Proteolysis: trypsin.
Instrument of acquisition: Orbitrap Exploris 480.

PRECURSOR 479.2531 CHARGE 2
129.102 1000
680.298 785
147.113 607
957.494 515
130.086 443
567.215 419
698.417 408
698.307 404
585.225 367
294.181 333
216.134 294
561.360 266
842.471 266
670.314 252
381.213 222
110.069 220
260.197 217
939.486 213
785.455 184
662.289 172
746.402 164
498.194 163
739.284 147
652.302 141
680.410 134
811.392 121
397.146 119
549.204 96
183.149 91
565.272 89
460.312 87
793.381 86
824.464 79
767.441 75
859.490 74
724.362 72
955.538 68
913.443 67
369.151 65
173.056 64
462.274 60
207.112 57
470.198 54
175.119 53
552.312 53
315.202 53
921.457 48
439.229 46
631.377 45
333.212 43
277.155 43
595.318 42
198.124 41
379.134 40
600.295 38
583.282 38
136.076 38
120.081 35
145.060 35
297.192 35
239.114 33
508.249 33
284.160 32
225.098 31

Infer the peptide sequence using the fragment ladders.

Precursor: m/z 479.2531; charge: 2+; neutral mass: 956.492 Da.

With water plus a proton (19.018) as the starting point, the y ladder from the C-terminus reads:
y1 147.113: +128.095 = K
y2 260.197: +113.084 = L/I
y4 460.312: +200.115 = perhaps L/I + S, or T + V (order unknown)
y5 561.360: +101.048 = T
y6 698.417: +137.057 = H
y7 785.455: +87.038 = S
y8 842.471: +57.016 = G
Intact peptide (MH+) less the final y ion: 115.03 = D

b-ion series, N-terminus onward, starting at 1.007 (a proton):
b2 173.056: +172.049 = perhaps D + G (order unknown)
b4 397.146: +224.090 = perhaps H + S (order unknown)
b5 498.194: +101.048 = T
b6 585.225: +87.031 = S
b7 698.307: +113.082 = L/I
b8 811.392: +113.085 = L/I
Taking water and the last b ion from MH+ leaves 128.10 = K

So the match is DGSHTSIIK, and its mass works out to 956.493 Da. The masses do not tell L from I, so that choice is not read from the ladders.

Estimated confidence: 0.99
Explained peaks:
y1-H2O: 129.10
b7-H2O: 680.30
y1: 147.11
p: 957.49
y1-NH3: 130.09
b6-H2O: 567.22
y6: 698.42
b7: 698.31
b6: 585.23
y5: 561.36
y8: 842.47
a7: 670.31
immonium H: 110.07
y2: 260.20
y7: 785.46
b5: 498.19
y6-H2O: 680.41
b8: 811.39
b4: 397.15
y4: 460.31
b8-H2O: 793.38
y8-H2O: 824.46
y7-H2O: 767.44
a4: 369.15
b2: 173.06
a5: 470.20
internal-HTSI: 439.23
b4-H2O: 379.13
a2: 145.06
internal-HT: 239.11
internal-SH: 225.10